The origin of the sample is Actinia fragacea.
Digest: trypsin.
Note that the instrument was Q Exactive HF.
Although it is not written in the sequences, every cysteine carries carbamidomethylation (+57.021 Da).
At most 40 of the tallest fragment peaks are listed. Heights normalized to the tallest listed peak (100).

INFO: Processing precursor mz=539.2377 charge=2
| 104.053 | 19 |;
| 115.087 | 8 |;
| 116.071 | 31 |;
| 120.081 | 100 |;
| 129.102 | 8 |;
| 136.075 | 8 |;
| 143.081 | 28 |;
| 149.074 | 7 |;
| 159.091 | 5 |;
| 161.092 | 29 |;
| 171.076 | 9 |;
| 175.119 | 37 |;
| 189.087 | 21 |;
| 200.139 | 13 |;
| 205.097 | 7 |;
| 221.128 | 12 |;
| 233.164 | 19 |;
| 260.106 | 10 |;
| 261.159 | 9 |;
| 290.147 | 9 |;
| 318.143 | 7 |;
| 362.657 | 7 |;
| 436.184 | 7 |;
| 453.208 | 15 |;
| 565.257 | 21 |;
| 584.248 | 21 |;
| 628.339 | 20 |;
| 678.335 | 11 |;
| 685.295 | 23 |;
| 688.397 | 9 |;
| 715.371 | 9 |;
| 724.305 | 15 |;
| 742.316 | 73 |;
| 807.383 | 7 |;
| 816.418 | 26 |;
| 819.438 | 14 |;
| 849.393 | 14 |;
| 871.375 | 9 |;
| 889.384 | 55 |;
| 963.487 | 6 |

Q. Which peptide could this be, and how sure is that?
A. STFGTMYDR
Conf.: very strong
Also possible: none close

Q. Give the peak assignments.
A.
120.081	imm F
742.316	y6
889.384	y7
175.119	y1
161.092	a2
685.295	y5
584.248	y4
189.087	b2
104.053	imm M
724.305	y6-H2O
453.208	y3
171.076	b2-H2O
290.147	y2
871.375	y7-H2O
136.075	imm Y
205.097	int(FG)
436.184	y3-NH3
362.657	y6-H2O++
318.143	b3-H2O

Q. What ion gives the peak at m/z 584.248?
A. The peak at m/z 584.248 is y4: the last 4 residues (MYDR), charge 1+.

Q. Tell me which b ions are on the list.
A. b2.